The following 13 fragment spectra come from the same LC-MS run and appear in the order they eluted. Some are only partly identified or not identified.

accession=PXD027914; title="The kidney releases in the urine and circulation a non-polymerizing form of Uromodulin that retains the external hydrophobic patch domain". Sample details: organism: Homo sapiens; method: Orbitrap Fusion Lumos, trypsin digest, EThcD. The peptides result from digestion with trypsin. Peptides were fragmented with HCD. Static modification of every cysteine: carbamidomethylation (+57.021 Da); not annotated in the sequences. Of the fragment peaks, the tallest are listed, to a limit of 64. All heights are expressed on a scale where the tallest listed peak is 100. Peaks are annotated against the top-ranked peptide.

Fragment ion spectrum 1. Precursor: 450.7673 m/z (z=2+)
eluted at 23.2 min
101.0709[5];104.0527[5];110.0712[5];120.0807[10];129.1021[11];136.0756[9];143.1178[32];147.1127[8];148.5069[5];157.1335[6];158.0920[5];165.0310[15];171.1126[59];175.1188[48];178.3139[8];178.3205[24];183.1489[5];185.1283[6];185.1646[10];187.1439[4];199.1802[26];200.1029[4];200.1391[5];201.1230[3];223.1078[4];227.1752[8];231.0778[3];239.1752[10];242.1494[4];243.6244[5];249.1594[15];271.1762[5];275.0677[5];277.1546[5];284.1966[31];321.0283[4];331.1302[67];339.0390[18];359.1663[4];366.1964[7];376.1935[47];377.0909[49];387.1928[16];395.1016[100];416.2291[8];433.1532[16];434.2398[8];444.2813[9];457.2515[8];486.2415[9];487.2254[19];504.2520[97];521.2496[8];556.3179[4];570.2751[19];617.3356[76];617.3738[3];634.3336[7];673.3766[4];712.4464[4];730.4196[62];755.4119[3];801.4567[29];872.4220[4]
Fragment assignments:
175.1188 y1+ +R
376.1935 y4+ +GGS
504.2520 y5+ +Q
617.3356 y6+ +I
730.4196 y7+ +L
801.4567 y8+ +A
171.1126 b2+ +VA
284.1966 b3+ +L
158.0920 y1-NH3+
359.1663 y4-NH3+
486.2415 y5-H2O+
487.2254 y5-NH3+
243.6244 y5-H2O++
143.1178 a2+
157.1335 internal AL-CO
185.1283 internal AL
199.1802 internal LI-CO
227.1752 internal LI
242.1494 internal IQ
101.0709 imm(Q)
Interpretation: VALIQGGSR (99%)
Observed mass: 899.520 Da; Order not shown by the fragments: G6-S8

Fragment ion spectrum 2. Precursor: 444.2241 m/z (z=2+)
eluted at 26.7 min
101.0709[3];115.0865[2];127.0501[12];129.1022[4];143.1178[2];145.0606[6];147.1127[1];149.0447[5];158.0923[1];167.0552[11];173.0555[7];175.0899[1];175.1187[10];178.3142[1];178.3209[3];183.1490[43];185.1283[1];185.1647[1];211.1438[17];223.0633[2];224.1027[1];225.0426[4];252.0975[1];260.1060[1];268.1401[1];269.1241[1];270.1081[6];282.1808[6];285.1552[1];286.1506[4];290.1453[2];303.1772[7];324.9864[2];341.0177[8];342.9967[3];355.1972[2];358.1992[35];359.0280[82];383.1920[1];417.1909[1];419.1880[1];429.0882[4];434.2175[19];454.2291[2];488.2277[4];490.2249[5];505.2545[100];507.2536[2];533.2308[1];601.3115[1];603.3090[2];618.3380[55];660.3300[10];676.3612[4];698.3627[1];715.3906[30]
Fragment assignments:
175.1187 y1+ +R
303.1772 y2+ +Q
434.2175 y3+ +M
505.2545 y4+ +A
618.3380 y5+ +L
715.3906 y6+ +P
358.1992 y6++
173.0555 b2+ +GD
270.1081 b3+ +P
383.1920 b4+ +L
454.2291 b5+ +A
158.0923 y1-NH3+
286.1506 y2-NH3+
417.1909 y3-NH3+
488.2277 y4-NH3+
601.3115 y5-NH3+
698.3627 y6-NH3+
252.0975 b3-H2O+
145.0606 a2+
355.1972 a4+
183.1490 internal PL-CO
185.1283 internal LA
211.1438 internal PL
260.1060 internal MQ
282.1808 internal PLA
101.0709 imm(Q)
Interpretation: GDPLAMQR (99%)
Observed mass: 886.434 Da; Order not shown by the fragments: G1-D2
Probably co-isolated: GGLGLAEDR, 2+, precursor 444.23. Ions: b4+ 285.1552, y2+ 290.1453, y3+ 419.1880, y4+ 490.2249, y5+ 603.3090, y6+ 660.3300

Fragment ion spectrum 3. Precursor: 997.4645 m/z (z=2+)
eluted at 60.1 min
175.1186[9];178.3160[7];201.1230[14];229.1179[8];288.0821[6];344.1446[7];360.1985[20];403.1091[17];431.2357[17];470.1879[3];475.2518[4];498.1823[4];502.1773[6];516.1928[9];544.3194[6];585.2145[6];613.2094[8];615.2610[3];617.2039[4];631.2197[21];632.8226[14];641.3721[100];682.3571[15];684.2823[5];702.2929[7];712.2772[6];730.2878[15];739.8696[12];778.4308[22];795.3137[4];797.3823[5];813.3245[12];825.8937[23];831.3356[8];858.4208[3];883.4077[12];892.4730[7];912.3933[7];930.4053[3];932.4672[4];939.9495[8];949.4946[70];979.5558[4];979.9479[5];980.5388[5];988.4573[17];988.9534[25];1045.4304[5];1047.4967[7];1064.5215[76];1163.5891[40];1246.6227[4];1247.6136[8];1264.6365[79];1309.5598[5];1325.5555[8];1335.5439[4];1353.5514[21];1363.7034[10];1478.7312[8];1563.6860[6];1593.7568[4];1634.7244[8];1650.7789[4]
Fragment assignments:
175.1186 y1+ +R
360.1985 y3+ +GQ
431.2357 y4+ +A
544.3194 y5+ +L
641.3721 y6+ +P
778.4308 y7+ +H
892.4730 y8+ +N
949.4946 y9+ +G
475.2518 y9++
1064.5215 y10+ +D
1163.5891 y11+ +V
1264.6365 y12+ +T
632.8226 y12++
1363.7034 y13+ +V
682.3571 y13++
1478.7312 y14+ +D
739.8696 y14++
1593.7568 y15+ +D
797.3823 y15++
1650.7789 y16+ +G
825.8937 y16++
883.4077 y17++ +D
939.9495 y18++ +L
229.1179 b2+ +DL
344.1446 b3+ +D
516.1928 b5+ +GD
631.2197 b6+ +D
730.2878 b7+ +V
831.3356 b8+ +T
930.4053 b9+ +V
1045.4304 b10+ +D
1353.5514 b13+ +GNH
1563.6860 b15+ +PL
1634.7244 b16+ +A
932.4672 y9-NH3+
1047.4967 y10-NH3+
1246.6227 y12-H2O+
1247.6136 y12-NH3+
498.1823 b5-H2O+
613.2094 b6-H2O+
712.2772 b7-H2O+
813.3245 b8-H2O+
912.3933 b9-H2O+
1335.5439 b13-H2O+
201.1230 a2+
702.2929 a7+
1325.5555 a13+
988.4573 precursor-H2O++
988.9534 precursor-NH3++
288.0821 internal DGD
403.1091 internal DGDD
Interpretation: DLDGDDVTVDGNHPLAGQR (85%); else DIDGDDVTVDGNHPLAGQR (10%)
Leucine and isoleucine cannot be told apart here.
Observed mass: 1992.914 Da; Order not shown by the fragments: G17-Q18

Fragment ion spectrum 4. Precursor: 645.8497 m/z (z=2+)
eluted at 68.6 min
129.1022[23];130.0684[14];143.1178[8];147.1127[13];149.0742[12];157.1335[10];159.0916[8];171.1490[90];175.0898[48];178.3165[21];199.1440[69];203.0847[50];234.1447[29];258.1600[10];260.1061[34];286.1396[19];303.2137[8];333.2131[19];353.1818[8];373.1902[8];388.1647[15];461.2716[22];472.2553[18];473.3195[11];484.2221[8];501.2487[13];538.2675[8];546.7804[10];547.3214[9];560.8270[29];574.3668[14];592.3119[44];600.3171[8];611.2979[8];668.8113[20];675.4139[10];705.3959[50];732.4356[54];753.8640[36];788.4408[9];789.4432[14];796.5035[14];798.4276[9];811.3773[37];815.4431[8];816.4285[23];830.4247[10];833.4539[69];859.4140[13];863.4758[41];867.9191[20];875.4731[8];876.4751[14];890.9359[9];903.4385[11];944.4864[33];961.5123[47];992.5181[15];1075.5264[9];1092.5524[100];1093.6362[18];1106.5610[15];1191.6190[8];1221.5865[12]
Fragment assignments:
147.1127 y1+ +K
234.1447 y2+ +S
333.2131 y3+ +V
461.2716 y4+ +Q
592.3119 y5+ +M
705.3959 y6+ +L
833.4539 y7+ +Q
961.5123 y8+ +Q
1092.5524 y9+ +M
546.7804 y9++
1191.6190 y10+ +V
199.1440 b2+ +VV
830.4247 b7+
129.1022 y1-H2O+
815.4431 y7-H2O+
816.4285 y7-NH3+
944.4864 y8-NH3+
472.2553 y8-H2O++
1075.5264 y9-NH3+
538.2675 y9-NH3++
171.1490 a2+
260.1061 internal MQ
373.1902 internal QLM
388.1647 internal MQQ
501.2487 internal MQQL
Interpretation: VVMQQLMQVSK (99%)
Observed mass: 1289.685 Da; Order not shown by the fragments: none

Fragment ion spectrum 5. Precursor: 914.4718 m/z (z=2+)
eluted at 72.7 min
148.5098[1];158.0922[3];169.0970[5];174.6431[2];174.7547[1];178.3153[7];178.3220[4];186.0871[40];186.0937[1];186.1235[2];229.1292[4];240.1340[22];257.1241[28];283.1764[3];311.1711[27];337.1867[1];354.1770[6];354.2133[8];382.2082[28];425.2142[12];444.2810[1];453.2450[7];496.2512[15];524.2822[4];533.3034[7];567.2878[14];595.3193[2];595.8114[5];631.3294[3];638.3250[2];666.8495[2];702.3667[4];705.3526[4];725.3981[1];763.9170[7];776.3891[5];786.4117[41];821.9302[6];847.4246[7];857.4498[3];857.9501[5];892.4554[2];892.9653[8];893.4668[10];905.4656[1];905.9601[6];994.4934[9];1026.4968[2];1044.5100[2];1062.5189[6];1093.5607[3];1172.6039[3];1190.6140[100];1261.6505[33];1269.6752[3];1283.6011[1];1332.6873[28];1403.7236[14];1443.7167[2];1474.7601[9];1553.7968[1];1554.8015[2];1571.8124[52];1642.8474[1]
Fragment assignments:
1269.6752 y11+
763.9170 y13++ +RT
1026.4968 b8+
1283.6011 b10+ +QE
158.0922 y1-NH3+
905.4656 precursor-H2O++
905.9601 precursor-NH3++
Interpretation: WDRTPLQEQESIIGR (65%); else WDRTPLQEQESILGR (20%)
Leucine and isoleucine cannot be told apart here.
Observed mass: 1826.929 Da

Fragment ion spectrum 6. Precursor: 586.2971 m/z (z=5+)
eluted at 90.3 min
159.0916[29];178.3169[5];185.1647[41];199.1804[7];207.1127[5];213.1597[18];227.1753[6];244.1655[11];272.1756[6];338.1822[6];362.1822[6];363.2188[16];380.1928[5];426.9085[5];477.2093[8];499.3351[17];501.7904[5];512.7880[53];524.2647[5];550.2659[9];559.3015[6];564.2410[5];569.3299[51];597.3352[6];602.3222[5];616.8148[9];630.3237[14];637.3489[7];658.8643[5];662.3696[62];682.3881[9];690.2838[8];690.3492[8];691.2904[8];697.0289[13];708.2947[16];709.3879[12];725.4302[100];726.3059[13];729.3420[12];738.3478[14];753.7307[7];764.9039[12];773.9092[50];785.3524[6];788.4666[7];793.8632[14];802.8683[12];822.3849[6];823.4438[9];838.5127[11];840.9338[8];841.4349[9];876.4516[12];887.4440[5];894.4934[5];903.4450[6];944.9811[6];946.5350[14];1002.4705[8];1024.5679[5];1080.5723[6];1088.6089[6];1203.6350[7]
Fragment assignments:
244.1655 y2+ +PK
682.3881 y6+
1024.5679 y8+ +WR
512.7880 y8++
569.3299 y9++ +I
662.3696 y10++ +W
840.9338 y14++
876.4516 y15++ +A
944.9811 y16++ +H
630.3237 y16+++
697.0289 y18+++ +SI
753.7307 y20+++ +GL
380.1928 b3+ +ELH
726.3059 b7+
738.3478 b15++
802.8683 b16++ +E
362.1822 b3-H2O+
477.2093 b4-H2O+
564.2410 b5-H2O+
708.2947 b7-H2O+
729.3420 b15-H2O++
793.8632 b16-H2O++
338.1822 internal SIH
159.0916 imm(W)
841.4349 y14++ isotope
Interpretation: ELHDSSGLSIHAGNGEWIWRPLNNPK (99%)
Observed mass: 2926.449 Da; Order not shown by the fragments: E1-H3, D4-S6, S9-I10, G13-G15, W19-R20, P21-N24, P25-K26

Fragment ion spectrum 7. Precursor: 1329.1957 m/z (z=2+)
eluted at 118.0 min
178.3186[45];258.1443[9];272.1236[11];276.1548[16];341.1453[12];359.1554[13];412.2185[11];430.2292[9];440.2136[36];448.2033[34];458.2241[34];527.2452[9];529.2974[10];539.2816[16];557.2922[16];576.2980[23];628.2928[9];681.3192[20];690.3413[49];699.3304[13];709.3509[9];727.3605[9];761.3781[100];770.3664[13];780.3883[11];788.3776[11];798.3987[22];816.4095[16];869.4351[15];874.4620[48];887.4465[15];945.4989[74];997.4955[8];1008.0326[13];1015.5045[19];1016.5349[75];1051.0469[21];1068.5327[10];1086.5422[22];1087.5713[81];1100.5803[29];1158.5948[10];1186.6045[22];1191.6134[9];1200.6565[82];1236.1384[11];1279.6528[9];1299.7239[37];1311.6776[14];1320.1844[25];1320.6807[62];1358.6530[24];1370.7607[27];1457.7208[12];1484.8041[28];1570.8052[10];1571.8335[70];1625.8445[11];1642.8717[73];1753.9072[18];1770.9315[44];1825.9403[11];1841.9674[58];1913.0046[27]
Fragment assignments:
276.1548 y2+ +EK
448.2033 y4+ +GD
576.2980 y5+ +K
690.3413 y6+ +N
761.3781 y7+ +A
874.4620 y8+ +I
945.4989 y9+ +A
1016.5349 y10+ +A
1087.5713 y11+ +A
1200.6565 y12+ +L
1299.7239 y13+ +V
1370.7607 y14+ +A
1484.8041 y15+ +N
1571.8335 y16+ +S
1642.8717 y17+ +A
1770.9315 y18+ +Q
1841.9674 y19+ +A
1913.0046 y20+ +A
1051.0469 y22++ +ST
1100.5803 y23++ +V
1186.6045 y25++ +GD
1236.1384 y26++ +V
1279.6528 y27++ +S
458.2241 b5+
557.2922 b6+ +V
816.4095 b9+ +STA
887.4465 b10+ +A
1015.5045 b11+ +Q
1086.5422 b12+ +A
1358.6530 b15+ +SNA
1457.7208 b16+ +V
1570.8052 b17+ +L
1191.6134 b26++
258.1443 y2-H2O+
1625.8445 y17-NH3+
1753.9072 y18-NH3+
440.2136 b5-H2O+
539.2816 b6-H2O+
727.3605 b8-H2O+
798.3987 b9-H2O+
869.4351 b10-H2O+
997.4955 b11-H2O+
1068.5327 b12-H2O+
430.2292 a5+
529.2974 a6+
1320.1844 precursor-H2O++
1320.6807 precursor-NH3++
272.1236 internal VGD
359.1554 internal SVGD
Interpretation: VSVGDVSTAAQASNAVLAAAIANKGDEK (99%)
Observed mass: 2656.377 Da; Order not shown by the fragments: G4-D5, S7-T8, G25-D26, E27-K28

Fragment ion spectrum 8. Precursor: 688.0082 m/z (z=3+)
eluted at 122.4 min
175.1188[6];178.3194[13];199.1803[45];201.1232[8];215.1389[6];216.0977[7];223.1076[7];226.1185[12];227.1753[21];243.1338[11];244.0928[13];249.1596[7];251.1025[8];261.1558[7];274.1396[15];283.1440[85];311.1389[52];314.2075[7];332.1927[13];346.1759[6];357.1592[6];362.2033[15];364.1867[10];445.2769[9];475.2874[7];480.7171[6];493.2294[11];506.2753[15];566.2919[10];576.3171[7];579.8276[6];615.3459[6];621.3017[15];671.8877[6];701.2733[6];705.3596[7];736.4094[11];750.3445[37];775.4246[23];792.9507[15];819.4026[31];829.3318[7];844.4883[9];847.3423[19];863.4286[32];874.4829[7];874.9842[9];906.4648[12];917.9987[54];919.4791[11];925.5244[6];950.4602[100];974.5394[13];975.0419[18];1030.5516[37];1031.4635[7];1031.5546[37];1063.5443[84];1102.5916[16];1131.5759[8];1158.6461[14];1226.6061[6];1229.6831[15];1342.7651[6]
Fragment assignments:
332.1927 y3+ +NAK
445.2769 y4+ +I
576.3171 y5+ +M
705.3596 y6+ +E
819.4026 y7+ +N
1031.5546 y9+ +IV
1102.5916 y10+ +A
244.0928 b2+ +NE
847.3423 b8+
1031.4635 b10+ +IA
201.1232 y2-NH3+
701.2733 b7-H2O+
829.3318 b8-H2O+
216.0977 a2+
Interpretation: NETDTSAQIAIVNEMINAK (99%)
Observed mass: 2061.003 Da; Order not shown by the fragments: N1-E2, T3-Q8, I11-V12, N17-K19

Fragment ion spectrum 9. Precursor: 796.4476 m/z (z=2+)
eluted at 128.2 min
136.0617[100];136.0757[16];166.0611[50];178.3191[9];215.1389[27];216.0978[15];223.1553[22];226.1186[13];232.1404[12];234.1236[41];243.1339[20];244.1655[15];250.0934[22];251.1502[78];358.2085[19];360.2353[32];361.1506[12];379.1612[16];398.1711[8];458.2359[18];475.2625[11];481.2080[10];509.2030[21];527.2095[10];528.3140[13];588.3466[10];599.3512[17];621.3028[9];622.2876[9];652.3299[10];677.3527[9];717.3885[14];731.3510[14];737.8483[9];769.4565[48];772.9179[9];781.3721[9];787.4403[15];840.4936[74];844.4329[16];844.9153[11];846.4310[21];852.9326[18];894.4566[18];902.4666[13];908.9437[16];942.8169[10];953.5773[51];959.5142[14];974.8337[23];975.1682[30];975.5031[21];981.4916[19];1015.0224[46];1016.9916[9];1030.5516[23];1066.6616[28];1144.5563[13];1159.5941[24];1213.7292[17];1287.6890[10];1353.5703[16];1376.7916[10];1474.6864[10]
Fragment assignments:
244.1655 y2+ +PK
358.2085 y3+ +N
528.3140 y5+ +GI
599.3512 y6+ +A
769.4565 y8+ +GI
840.4936 y9+ +A
953.5773 y10+ +I
1066.6616 y11+ +L
1213.7292 y12+ +F
1376.7916 y13+ +Y
216.0978 b2+ +QS
379.1612 b3+ +Y
361.1506 b3-H2O+
509.2030 b4-NH3+
621.3028 b5-H2O+
622.2876 b5-NH3+
787.4403 precursor-H2O++
398.1711 internal SYF
136.0757 imm(Y)
Interpretation: QSYFLIAGIAGINPK (99%)
Observed mass: 1590.881 Da; Order not shown by the fragments: Q1-S2, G8-I9, G11-I12, P14-K15

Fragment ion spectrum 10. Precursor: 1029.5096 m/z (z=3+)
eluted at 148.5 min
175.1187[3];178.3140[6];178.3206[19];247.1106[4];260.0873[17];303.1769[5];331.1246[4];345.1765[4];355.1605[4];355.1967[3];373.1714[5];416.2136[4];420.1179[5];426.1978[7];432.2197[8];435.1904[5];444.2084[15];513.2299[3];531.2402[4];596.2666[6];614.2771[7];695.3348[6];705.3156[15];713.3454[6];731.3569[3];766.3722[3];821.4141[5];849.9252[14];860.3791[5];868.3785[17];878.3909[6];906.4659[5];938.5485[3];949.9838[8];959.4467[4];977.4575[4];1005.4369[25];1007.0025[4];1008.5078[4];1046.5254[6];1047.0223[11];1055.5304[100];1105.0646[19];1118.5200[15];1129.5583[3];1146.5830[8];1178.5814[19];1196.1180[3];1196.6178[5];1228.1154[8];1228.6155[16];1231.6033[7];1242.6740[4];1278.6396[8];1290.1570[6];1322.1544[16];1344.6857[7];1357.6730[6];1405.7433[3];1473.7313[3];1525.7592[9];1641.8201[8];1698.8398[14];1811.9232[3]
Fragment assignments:
175.1187 y1+ +R
303.1769 y2+ +Q
432.2197 y3+ +E
705.3156 y6+ +GTD
868.3785 y7+ +Y
1005.4369 y8+ +H
1118.5200 y9+ +L
1231.6033 y10+ +L
1344.6857 y11+ +L
1473.7313 y12+ +E
1641.8201 y14+ +PA
821.4141 y14++
1698.8398 y15+ +G
849.9252 y15++
1811.9232 y16+ +L
906.4659 y16++
949.9838 y17++ +S
1007.0025 y18++ +N
1055.5304 y19++ +P
1105.0646 y20++ +V
1178.5814 y21++ +M[Oxidation]
1228.1154 y22++ +V
1278.6396 y23++ +T
1322.1544 y24++ +S
1357.6730 y25++ +A
260.0873 b3+ +SGD
373.1714 b4+ +L
444.2084 b5+ +A
531.2402 b6+ +S
731.3569 b8+ +TV
878.3909 b9+ +M[Oxidation]
977.4575 b10+ +V
1046.5254 y19-H2O++
1047.0223 y19-NH3++
1146.5830 y21-CH4SO++
1196.1180 y22-CH4SO++
1290.1570 y24-CH4SO++
355.1605 b4-H2O+
426.1978 b5-H2O+
513.2299 b6-H2O+
614.2771 b7-H2O+
713.3454 b8-H2O+
860.3791 b9-H2O+
959.4467 b10-H2O+
345.1765 a4+
416.2136 a5+
247.1106 internal VM[Oxidation]
355.1967 internal SLGP
435.1904 internal STVM[Oxidation]
1196.6178 y22-CH4SO++ isotope
1228.6155 y22++ isotope
Interpretation: SGDLASTVM[Oxidation]VPNSLGPAELLLHYGTDEQR (99%)
Observed mass: 3085.507 Da; Order not shown by the fragments: S1-D3, P16-A17, G24-D26

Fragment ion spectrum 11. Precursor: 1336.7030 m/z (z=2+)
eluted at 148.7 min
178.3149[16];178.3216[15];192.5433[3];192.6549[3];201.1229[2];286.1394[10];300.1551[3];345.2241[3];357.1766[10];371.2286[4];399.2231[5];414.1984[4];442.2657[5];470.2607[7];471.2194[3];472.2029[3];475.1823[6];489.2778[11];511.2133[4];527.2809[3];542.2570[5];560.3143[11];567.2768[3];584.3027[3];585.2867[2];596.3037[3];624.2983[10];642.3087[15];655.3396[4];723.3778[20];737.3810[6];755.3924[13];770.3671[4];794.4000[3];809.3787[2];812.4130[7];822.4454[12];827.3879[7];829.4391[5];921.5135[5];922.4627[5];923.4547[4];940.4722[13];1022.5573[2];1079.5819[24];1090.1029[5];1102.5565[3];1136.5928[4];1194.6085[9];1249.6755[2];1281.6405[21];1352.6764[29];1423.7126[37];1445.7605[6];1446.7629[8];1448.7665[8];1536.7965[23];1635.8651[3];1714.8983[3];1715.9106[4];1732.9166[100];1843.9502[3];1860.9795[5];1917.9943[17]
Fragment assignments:
345.2241 y3+ +GLR
489.2778 y5+ +GS
560.3143 y6+ +A
723.3778 y7+ +Y
822.4454 y8+ +V
921.5135 y9+ +V
1022.5573 y10+ +T
1079.5819 y11+ +G
1194.6085 y12+ +D
1281.6405 y13+ +S
1352.6764 y14+ +A
1423.7126 y15+ +A
1536.7965 y16+ +L
1635.8651 y17+ +V
1732.9166 y18+ +P
1860.9795 y19+ +Q
1917.9943 y20+ +G
286.1394 b3+ +GID
399.2231 b4+ +I
470.2607 b5+ +A
527.2809 b6+ +G
642.3087 b7+ +D
755.3924 b8+ +L
812.4130 b9+ +G
940.4722 b10+ +Q
1136.5928 b12+ +PV
1249.6755 b13+ +L
1714.8983 y18-H2O+
1843.9502 y19-NH3+
624.2983 b7-H2O+
737.3810 b8-H2O+
794.4000 b9-H2O+
922.4627 b10-H2O+
371.2286 a4+
442.2657 a5+
201.1229 internal TV
300.1551 internal DIA
357.1766 internal DIAG
414.1984 internal DLGQ
1715.9106 y18-H2O+ isotope
Interpretation: GIDIAGDLGQPVLAASDGTVVYAGSGLR (99%)
Observed mass: 2671.391 Da; Order not shown by the fragments: G1-D3, G24-S25, G26-R28

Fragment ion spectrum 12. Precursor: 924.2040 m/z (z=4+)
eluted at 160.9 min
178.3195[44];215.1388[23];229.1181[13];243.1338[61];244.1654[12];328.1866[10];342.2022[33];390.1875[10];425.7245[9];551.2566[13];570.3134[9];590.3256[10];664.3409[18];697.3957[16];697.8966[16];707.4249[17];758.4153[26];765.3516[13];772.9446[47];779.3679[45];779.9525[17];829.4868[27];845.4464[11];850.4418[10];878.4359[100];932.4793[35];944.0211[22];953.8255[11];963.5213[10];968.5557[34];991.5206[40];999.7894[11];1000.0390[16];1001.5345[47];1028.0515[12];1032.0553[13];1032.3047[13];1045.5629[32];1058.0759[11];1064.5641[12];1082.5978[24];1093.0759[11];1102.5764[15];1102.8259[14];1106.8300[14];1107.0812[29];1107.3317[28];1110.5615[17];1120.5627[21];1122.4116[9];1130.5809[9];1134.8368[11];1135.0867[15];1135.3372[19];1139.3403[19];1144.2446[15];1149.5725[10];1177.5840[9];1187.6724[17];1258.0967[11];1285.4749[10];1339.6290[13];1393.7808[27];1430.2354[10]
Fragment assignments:
244.1654 y2+ +PK
968.5557 y8+
1082.5978 y9+ +N
1393.7808 y12+ +PTI
697.3957 y12++
1149.5725 y19++
1258.0967 y21++ +GC
1339.6290 y22++ +Y
243.1338 b2+ +IE
342.2022 b3+ +V
570.3134 b5+ +VE
215.1388 a2+
328.1866 internal EVV
697.8966 y12++ isotope
Interpretation: IEVVELFWYGCPHCYAFEPTINPWAEKLPK (90%)
Observed mass: 3692.787 Da; Order not shown by the fragments: I1-E2, V4-E5, L6-W8, G10-C11, P12-E18, P19-I21, P23-L28, P29-K30

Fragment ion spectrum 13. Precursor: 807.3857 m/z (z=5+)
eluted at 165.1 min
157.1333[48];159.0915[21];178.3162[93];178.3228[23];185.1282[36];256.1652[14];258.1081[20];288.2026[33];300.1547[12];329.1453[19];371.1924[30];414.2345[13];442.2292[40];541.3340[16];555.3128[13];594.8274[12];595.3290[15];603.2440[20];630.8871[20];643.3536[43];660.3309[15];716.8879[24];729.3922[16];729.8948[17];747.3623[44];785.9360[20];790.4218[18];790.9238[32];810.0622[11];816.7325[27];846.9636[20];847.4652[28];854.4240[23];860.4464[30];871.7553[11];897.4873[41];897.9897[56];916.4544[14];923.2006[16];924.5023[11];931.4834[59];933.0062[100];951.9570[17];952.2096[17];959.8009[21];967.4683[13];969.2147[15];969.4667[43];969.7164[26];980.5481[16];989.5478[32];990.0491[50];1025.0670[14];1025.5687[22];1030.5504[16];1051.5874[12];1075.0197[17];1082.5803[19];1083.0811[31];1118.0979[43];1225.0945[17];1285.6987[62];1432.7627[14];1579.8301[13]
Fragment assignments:
1075.0197 y18++
816.7325 y21+++ +DAL
854.4240 y22+++ +L
916.4544 y23+++ +W
603.2440 b5+
159.0915 imm(W)
Interpretation: MQDLDPVETQEWLDALESVLDKEGEDRAHYLMTR (60%)
Observed mass: 4031.892 Da